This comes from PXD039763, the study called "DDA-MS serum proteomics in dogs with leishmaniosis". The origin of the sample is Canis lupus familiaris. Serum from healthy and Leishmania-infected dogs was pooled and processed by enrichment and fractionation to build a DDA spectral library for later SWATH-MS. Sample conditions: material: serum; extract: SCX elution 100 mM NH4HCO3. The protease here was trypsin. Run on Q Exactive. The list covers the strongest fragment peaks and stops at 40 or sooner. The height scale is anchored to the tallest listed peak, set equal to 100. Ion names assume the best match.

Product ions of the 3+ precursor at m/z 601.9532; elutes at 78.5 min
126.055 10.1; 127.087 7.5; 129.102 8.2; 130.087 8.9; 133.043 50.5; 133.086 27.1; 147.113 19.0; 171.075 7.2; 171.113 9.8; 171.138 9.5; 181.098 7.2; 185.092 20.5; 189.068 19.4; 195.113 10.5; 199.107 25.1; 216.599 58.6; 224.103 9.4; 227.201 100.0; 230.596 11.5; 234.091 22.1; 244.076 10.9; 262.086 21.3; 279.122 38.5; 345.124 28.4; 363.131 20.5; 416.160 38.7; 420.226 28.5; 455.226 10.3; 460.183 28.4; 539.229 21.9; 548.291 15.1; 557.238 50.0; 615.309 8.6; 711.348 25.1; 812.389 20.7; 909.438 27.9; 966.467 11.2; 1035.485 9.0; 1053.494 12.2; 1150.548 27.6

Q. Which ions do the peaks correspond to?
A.
147.113  y1
420.226  y3
548.291  y4
711.348  y5
812.389  y6
909.438  y7
455.226  y7^2+
966.467  y8
1053.494  y9
1150.548  y10
262.086  b2
363.131  b3
460.183  b4
557.238  b5
129.102  y1-H2O
130.087  y1-NH3
1035.485  y9-H2O
615.309  y11-H2O^2+
244.076  b2-H2O
345.124  b3-H2O
539.229  b5-H2O
133.043  a1
234.091  a2
171.113  int. TP-CO
181.098  int. TP-H2O
185.092  int. PS
195.113  int. PP
199.107  int. TP

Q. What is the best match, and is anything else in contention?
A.
  C(+57.02)TTPPPPSGPTYQC(+57.02)LK (prob. 99%)